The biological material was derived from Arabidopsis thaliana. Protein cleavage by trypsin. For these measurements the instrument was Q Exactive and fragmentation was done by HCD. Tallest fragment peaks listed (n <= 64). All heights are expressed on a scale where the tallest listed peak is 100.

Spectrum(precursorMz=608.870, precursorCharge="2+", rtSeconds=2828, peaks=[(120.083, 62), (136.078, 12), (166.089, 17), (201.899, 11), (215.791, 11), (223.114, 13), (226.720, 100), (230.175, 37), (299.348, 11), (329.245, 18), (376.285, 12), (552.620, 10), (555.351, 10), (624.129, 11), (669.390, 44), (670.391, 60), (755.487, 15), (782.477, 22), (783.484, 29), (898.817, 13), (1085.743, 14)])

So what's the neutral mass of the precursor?
1215.725 Da, from (m/z − 1.00728) × 2.

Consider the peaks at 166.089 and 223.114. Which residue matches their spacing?
It works out to 57.025, which fits glycine (G) (residue mass 57.021).

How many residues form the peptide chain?
It has 9 residues.

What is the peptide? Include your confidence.
(tmt)-VPENIIVGF (confident, 99%)

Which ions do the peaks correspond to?
| m/z | ion |
|---|---|
| 166.089 | y1+ |
| 223.114 | y2+ |
| 329.245 | b1+ |
| 555.351 | b3+ |
| 669.390 | b4+ |
| 782.477 | b5+ |
| 120.083 | F immonium |
| 230.175 | whole tag |

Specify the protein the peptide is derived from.
Trigger factor-like protein TIG, Chloroplastic (TIG, Q8S9L5), residues 145 to 153 (shared; other genes: 1).

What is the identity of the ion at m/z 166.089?
The ion y1+ gives the peak at m/z 166.089; it corresponds to the last residue (F), charge 1+.

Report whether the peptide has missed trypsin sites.
No, none.

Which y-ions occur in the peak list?
y1 and y2.